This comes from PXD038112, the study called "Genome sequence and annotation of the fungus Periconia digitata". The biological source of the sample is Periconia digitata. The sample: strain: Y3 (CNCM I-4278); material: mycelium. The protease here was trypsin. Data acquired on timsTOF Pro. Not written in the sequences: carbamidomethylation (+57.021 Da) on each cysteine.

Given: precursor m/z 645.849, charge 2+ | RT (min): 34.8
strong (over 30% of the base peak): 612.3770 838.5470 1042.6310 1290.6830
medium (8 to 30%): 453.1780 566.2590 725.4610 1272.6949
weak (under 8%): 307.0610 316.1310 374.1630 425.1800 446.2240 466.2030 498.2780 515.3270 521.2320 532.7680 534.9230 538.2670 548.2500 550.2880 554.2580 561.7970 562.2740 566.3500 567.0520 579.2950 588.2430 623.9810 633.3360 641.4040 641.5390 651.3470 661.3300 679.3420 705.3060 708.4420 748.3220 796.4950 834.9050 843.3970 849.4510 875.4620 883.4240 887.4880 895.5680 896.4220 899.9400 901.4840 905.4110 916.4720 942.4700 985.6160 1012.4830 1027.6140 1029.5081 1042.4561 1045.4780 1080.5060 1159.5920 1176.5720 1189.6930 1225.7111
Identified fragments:
- y5+, 612.3770
- y9+, 1042.6310
- y7+, 838.5470
- y6+, 725.4610
- b5+, 566.2590
- b4+, 453.1780
- b6-H2O+, 661.3300
- b6+, 679.3420
- y8+, 985.6160
- a4+, 425.1800
- a5+, 538.2670
- y4+, 515.3270
- a6+, 651.3470
- b8+, 875.4620
- b5-H2O+, 548.2500
Best match: TM(ox)GFLIPVIQR
Reliability: probable
PTMs: oxidation on M2; Chemical formula: C59H99N15O15S; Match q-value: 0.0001; Source protein: ATP-dependent RNA helicase (PDIGIT_LOCUS3886, A0A9W4U7Q8); Protein positions: 146-156; Protein's organism: Periconia digitata; Precursor neutral mass: 1289.683 Da